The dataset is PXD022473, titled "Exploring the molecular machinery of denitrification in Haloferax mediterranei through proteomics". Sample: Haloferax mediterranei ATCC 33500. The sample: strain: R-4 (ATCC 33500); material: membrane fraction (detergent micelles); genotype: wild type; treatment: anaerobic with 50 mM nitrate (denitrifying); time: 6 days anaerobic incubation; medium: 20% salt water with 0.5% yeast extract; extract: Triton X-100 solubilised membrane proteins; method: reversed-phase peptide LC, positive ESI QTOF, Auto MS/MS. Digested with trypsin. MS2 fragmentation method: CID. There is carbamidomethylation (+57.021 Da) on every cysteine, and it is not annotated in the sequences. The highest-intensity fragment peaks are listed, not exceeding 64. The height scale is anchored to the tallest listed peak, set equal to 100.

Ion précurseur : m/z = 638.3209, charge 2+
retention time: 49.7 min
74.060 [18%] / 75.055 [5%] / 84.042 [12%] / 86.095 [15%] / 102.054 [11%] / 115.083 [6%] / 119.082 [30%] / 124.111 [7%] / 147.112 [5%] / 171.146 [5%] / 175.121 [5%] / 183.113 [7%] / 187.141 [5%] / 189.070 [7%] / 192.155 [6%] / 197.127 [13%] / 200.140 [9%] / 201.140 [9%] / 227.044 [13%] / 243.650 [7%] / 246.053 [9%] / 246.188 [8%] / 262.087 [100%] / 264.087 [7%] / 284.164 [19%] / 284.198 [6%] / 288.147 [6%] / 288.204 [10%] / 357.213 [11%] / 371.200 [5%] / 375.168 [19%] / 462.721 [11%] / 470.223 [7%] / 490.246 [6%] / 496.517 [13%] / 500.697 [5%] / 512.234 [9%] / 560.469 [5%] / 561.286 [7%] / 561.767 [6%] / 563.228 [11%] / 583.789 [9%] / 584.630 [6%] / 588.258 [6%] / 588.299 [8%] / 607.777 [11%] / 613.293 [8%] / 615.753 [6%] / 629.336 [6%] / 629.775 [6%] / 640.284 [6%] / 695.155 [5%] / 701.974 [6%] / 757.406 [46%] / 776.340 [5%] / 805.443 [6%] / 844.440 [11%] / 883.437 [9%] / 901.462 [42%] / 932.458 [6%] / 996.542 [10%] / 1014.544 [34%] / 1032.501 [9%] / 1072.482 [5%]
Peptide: TCIGSPVADEVK - very high
Formula: C53H90N14O20S | Theoretical neutral mass: 1274.6177 Da | Precursor mass error: +7.5 ppm | Bond coverage: 7 of 11 | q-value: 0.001 | Protein match: (2Fe-2S)-binding protein (fdx, I3R8W4) | Position in protein: 102-113
Annotation:
ion	m/z
a1	74.060
immonium L/I	86.095
immonium E	102.054
y1	147.112
int(PV)	197.127
b2	262.087
y3-H2O	357.213
b3	375.168
y4	490.246
int(PVADE)	512.234
y5	561.286
y7	757.406
y8	844.440
y9	901.462
y10-H2O	996.542
y10	1014.544